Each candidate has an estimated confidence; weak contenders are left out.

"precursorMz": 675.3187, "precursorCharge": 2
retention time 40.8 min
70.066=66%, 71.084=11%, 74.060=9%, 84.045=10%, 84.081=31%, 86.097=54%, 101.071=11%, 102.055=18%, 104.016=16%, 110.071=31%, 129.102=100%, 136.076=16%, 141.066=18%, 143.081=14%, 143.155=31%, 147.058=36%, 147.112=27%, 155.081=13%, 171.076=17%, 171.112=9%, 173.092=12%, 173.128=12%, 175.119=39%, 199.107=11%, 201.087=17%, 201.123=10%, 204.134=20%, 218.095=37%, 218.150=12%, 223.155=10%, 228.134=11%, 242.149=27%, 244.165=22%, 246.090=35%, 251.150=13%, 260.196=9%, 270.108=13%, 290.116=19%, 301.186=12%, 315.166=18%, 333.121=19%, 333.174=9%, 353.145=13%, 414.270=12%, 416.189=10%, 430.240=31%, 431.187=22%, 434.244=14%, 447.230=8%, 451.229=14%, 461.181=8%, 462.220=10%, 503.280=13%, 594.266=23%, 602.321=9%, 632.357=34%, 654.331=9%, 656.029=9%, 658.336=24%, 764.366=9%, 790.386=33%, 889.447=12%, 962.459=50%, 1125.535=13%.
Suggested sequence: C[+71.0371]ASQVGMTAPGTR (confidence 0.99)
Modifications: propionamide on C1
Calculated mass: 1348.6228 Da
Mass error: +0.1 ppm
Explained intensity: 30%
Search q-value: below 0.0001
From protein: Calponin-2 (CNN2, Q99439)
Protein positions: 215-227
Neutral mass: 1348.623 Da
Residues the ladder does not order: C1-A2, G6-M7, T8-A9, P10-T12
Interpreted peaks:
y1 175.119
y4 430.240
y6 602.321
y8 790.386
y9 889.447
b2 246.090
b3 333.121
b4 461.181
a1 147.058
a2 218.095
int(GMT) 290.116
int(SQV) 315.166
immonium P 70.066
immonium T 74.060
immonium Q-NH3 84.045
immonium Q 101.071

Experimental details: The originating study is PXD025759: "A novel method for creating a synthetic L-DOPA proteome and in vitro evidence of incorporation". The sample was prepared from Homo sapiens. Experimental condition: strain: SH-SY5Y; material: cell lysate tryptic digest (pooled, untreated cells); treatment: none (unconverted control digest); dose: none. Protein digestion was performed with trypsin. These spectra were measured on Q Exactive.